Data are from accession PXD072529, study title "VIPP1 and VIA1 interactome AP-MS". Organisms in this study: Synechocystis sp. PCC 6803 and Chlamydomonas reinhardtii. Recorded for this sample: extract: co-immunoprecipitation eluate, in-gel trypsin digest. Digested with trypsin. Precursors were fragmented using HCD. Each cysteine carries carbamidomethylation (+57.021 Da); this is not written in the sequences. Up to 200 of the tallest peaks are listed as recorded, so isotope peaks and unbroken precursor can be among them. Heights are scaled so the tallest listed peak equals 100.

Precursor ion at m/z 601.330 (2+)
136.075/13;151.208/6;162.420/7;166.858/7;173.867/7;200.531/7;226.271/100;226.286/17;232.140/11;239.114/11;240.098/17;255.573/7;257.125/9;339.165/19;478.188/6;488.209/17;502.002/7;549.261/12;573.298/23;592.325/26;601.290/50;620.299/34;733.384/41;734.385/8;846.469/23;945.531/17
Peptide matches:
- QQVILASEASR (99%)
PTMs: none | Formula: C50H88N16O18 | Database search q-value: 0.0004 | Protein: Band 7 domain-containing protein (CHLRE_19g750847v5, A0A2K3CNF3) | Order not shown by the fragments: S7-R11
Assigned peaks: 733.384 -> y7; 620.299 -> y6; 592.325 -> p-H2O++; 846.469 -> y8; 339.165 -> b3-NH3; 240.098 -> b2-NH3; 945.531 -> y9; 549.261 -> y5; 239.114 -> b2-H2O; 257.125 -> b2; 734.385 -> y7 13C